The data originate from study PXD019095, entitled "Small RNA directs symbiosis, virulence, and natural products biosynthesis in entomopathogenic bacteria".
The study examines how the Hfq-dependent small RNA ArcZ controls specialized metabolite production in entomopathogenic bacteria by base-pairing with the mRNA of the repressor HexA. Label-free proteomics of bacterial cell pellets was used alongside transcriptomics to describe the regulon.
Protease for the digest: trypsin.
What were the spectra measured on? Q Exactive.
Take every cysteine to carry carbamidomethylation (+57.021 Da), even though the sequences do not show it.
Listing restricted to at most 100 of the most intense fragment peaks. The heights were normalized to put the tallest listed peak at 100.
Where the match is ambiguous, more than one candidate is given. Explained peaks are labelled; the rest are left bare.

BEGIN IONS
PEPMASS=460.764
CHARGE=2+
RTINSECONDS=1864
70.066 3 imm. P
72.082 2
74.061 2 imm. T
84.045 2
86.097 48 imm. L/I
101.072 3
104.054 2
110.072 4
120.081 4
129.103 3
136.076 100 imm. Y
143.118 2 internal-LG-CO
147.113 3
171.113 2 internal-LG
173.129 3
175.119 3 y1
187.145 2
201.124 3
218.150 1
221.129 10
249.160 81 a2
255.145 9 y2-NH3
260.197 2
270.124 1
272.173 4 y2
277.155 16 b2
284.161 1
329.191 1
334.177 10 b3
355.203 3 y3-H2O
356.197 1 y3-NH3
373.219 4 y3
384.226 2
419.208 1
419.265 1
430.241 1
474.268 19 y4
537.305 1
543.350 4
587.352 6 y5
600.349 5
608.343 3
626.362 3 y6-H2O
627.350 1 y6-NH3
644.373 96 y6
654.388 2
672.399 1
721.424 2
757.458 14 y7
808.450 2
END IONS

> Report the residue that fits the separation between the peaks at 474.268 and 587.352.
A gap of 113.084 fits leucine or isoleucine (L/I), residue mass 113.084.

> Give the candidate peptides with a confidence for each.
YLGLTTPR
Certainty: 99%
Next best: none found
Another precursor seems to contribute: LSIAYGVAK, charge 2, m/z 461.27; its peaks: y1 147.113, b2 201.124, y2 218.150, y5 537.305, y6 608.343, y7 721.424, y8 808.450